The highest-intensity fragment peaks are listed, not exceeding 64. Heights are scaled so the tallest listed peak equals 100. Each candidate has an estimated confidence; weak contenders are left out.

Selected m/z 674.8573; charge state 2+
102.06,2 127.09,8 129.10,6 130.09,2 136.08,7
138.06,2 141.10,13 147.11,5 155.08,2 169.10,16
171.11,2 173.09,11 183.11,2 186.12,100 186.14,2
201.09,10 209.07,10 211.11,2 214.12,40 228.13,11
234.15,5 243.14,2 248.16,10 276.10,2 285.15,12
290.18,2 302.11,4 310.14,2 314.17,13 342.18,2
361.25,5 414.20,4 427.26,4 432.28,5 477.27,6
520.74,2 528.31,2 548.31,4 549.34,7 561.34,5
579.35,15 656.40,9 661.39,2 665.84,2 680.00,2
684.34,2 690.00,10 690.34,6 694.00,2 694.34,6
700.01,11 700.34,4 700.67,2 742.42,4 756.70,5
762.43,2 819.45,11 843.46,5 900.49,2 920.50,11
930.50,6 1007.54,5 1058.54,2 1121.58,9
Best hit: LNNSTGTLASGVSK
Conf.: 0.99
Formula: C55H97N17O22; Calculated monoisotopic mass: 1347.6994 Da; Precursor error: +0.5 ppm; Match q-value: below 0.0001; Source protein: ABC-2 type transporter transmembrane domain-containing protein (BSQ49_10225, A0A3Q8CML1); Species: Liquorilactobacillus hordei; Precursor neutral mass: 1347.700 Da; Order taken from the database: L1-N2, S10-V12
Peaks accounted for: 819.45 y_9; 228.13 b_2; 920.50 y_10; 1121.58 y_12; 477.27 y_5; 129.10 y_1-H2O; 1007.54 y_11; 147.11 y_1; 234.15 y_2; 548.31 y_6; 661.39 y_7; 130.09 y_1-NH3; 762.43 y_8; 211.11 b_2-NH3; 665.84 p-H2O(2+); 342.18 b_3

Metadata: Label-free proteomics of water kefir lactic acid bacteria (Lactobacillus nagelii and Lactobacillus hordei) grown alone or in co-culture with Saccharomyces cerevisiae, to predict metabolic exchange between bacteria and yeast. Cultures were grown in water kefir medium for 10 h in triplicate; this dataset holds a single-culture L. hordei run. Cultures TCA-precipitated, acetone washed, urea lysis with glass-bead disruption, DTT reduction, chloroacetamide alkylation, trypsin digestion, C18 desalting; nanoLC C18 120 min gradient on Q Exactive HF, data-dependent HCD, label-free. Recorded for this sample: organism: Liquorilactobacillus hordei; strain: TMW 1.1822; material: whole culture cells; treatment: none (single culture); time: 10 hour; medium: water kefir medium. Digestion enzyme: trypsin. Fragmentation was carried out by HCD, with Q Exactive HF as the instrument.